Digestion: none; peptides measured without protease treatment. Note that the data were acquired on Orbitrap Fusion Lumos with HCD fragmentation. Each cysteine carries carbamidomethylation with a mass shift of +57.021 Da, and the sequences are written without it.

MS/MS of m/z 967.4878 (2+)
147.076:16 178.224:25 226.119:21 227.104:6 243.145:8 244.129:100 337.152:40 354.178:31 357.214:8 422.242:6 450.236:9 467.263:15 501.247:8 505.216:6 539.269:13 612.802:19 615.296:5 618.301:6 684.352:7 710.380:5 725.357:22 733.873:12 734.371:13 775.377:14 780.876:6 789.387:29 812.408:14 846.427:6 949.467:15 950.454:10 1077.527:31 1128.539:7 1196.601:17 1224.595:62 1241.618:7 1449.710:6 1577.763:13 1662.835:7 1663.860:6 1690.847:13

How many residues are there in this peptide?
16 residues long.

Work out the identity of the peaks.
147.076 y1 +Q, 244.129 y2 +P, 357.214 y3 +L, 710.380 y6 +PQQ, 337.152 b3 +(pyro)-QPQ, 450.236 b4 +L, 684.352 b6 +PH, 812.408 b7 +Q, 949.467 b8 +H, 1077.527 b9 +Q, 539.269 b9^2, 1224.595 b10 +F, 612.802 b10^2, 1449.710 b12 +PQ, 725.357 b12^2, 1577.763 b13 +Q, 789.387 b13^2, 1690.847 b14 +L, 226.119 y2-H2O, 227.104 y2-NH3, 467.263 y4-H2O, 780.876 b13-NH3^2, 422.242 a4, 1196.601 a10, 354.178 internal PQQ, 501.247 internal QFPQ

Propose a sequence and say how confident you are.
(pyro)-QPQLPHQHQFPQQLPQ
Match confidence: 99%